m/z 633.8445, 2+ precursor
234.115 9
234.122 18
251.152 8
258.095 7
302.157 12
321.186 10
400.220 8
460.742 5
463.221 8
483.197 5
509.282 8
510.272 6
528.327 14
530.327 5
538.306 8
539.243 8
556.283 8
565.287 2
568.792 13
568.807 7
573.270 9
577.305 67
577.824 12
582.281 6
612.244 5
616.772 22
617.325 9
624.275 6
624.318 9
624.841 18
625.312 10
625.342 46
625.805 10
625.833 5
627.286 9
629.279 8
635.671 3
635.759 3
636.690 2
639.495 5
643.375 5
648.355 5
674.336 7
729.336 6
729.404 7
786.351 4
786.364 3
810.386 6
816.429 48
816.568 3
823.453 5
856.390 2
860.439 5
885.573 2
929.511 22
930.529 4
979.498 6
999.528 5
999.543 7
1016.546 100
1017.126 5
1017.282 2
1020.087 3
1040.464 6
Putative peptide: IHSLSSNKPQR (firm)
PTMs: none
Molecular formula: C53H91N19O17
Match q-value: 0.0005
Neutral mass: 1265.674 Da
Residues whose order the peaks leave open: K8-R11
Matched peaks:
- y9, 1016.546
- y10(2+), 577.305
- y7, 816.429
- b6, 625.342
- y8, 929.511
- precursor-H2O(2+), 624.841
- y4, 528.327
- y10-NH3(2+), 568.792
- b2, 251.152
- b5, 538.306
- y6, 729.404
- y9-NH3, 999.528

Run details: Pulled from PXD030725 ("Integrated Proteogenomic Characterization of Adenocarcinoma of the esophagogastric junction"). Taxonomy: Homo sapiens. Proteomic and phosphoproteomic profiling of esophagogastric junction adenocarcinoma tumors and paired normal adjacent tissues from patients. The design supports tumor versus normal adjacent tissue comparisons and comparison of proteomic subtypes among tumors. Proteolysis was carried out with trypsin. The instrument was autoflex.